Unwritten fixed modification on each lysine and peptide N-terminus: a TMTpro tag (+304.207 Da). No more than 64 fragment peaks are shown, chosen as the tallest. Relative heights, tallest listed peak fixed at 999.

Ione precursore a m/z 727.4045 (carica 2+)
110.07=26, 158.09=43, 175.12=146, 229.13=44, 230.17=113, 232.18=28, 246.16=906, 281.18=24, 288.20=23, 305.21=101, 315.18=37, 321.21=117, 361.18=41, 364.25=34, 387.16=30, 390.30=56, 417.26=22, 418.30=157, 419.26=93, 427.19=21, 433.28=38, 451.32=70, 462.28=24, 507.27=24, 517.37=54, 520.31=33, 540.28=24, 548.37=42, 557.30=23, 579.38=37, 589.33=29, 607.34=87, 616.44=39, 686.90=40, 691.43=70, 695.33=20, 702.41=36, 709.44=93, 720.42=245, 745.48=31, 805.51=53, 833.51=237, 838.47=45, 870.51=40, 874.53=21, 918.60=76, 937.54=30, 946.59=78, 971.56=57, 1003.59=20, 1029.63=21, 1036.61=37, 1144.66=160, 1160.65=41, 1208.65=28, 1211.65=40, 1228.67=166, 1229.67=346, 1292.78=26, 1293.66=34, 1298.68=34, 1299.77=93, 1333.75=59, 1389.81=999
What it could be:
- NTSLIIM(+15.99)DAR | firm
Chemical formula: C55[13C]7H109N15[15N]2O20S; Share of listed intensity explained: 44%; Bond coverage: 9 of 9; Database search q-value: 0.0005; Taxon: Mus musculus; Precursor neutral mass: 1452.794 Da
Peak assignments:
110.07=26 none, 158.09=43 y1-NH3, 175.12=146 y1, 229.13=44 y2-NH3, 230.17=113 none, 232.18=28 none, 246.16=906 y2, 281.18=24 none, 288.20=23 none, 305.21=101 whole tag, 315.18=37 none, 321.21=117 none, 361.18=41 y3, 364.25=34 none, 387.16=30 none, 390.30=56 none, 417.26=22 none, 418.30=157 none, 419.26=93 b1, 427.19=21 none, 433.28=38 none, 451.32=70 none, 462.28=24 none, 507.27=24 none, 517.37=54 none, 520.31=33 b2, 540.28=24 none, 548.37=42 none, 557.30=23 y5-CH4SO, 579.38=37 none, 589.33=29 b3-H2O, 607.34=87 b3, 616.44=39 none, 686.90=40 none, 691.43=70 none, 695.33=20 none, 702.41=36 b4-H2O, 709.44=93 none, 720.42=245 b4, 745.48=31 none, 805.51=53 a5, 833.51=237 b5, 838.47=45 none, 870.51=40 y8-CH4SO, 874.53=21 none, 918.60=76 a6, 937.54=30 none, 946.59=78 b6, 971.56=57 y9-CH4SO, 1003.59=20 none, 1029.63=21 b7-CH4SO, 1036.61=37 none, 1144.66=160 b8-CH4SO, 1160.65=41 none, 1208.65=28 b8, 1211.65=40 none, 1228.67=166 none, 1229.67=346 none, 1292.78=26 none, 1293.66=34 none, 1298.68=34 none, 1299.77=93 none, 1333.75=59 none, 1389.81=999 none

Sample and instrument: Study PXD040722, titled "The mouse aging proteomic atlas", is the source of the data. Sample species: Mus musculus. Recorded for this sample: strain: C57BL/6J; genotype: wild type; mixed in run: ages 6, 15, 24 and 30 months. Protease: trypsin. Acquisition was done on Orbitrap Fusion Lumos.